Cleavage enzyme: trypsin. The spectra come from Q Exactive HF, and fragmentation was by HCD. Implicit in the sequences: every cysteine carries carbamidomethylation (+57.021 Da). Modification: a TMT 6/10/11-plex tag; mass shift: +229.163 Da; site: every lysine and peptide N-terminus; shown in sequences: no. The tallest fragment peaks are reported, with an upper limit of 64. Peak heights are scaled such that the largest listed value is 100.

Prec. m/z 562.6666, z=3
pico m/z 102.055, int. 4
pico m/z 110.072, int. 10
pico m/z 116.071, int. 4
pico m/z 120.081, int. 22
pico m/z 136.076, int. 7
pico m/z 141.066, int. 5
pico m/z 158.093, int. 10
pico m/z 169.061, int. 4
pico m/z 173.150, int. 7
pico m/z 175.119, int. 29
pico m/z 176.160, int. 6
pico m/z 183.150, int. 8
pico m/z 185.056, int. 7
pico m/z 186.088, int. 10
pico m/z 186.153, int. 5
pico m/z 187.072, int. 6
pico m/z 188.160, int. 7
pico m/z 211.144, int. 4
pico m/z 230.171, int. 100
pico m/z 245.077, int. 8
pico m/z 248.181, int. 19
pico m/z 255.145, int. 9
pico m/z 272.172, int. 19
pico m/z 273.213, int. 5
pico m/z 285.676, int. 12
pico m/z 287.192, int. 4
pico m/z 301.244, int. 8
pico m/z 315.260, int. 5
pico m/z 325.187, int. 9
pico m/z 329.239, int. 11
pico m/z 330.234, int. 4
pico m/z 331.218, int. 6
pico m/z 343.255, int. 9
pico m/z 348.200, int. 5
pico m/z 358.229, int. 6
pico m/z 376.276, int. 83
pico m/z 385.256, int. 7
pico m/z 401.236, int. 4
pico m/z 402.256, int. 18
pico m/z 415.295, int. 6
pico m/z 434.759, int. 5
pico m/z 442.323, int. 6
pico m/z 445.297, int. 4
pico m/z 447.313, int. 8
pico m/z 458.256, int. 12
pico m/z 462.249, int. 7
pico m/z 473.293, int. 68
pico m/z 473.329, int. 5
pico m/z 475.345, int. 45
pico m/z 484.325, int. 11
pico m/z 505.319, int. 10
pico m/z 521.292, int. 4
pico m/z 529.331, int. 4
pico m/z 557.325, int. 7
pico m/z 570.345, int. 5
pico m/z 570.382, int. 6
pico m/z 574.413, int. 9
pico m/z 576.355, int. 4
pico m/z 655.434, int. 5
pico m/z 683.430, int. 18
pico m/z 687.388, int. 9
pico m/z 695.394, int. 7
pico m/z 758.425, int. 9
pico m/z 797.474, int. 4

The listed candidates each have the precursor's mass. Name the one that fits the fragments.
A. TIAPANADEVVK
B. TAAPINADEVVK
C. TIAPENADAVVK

Candidate B, TAAPINADEVVK.

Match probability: 99%
Peak identities: {"Imm-E": 102.055, "whole tag": 230.171, "int(PIN)": 325.187, "b(1)": 331.218, "y(1)": 376.276, "y(5)-NH3++": 401.236, "b(2)": 402.256, "a(3)": 445.297, "b(3)": 473.293, "y(2)": 475.345, "b(4)": 570.345, "y(3)": 574.413, "a(5)": 655.434, "b(5)": 683.430, "b(6)": 797.474}
Apparently also in the isolation window: GNGVDDNDALVLPR, 3+, precursor 561.97. Ions: y(1) 175.119, y(2) 272.172, y(3) 385.256, b(3) 458.256, y(4) 484.325, b(4) 557.325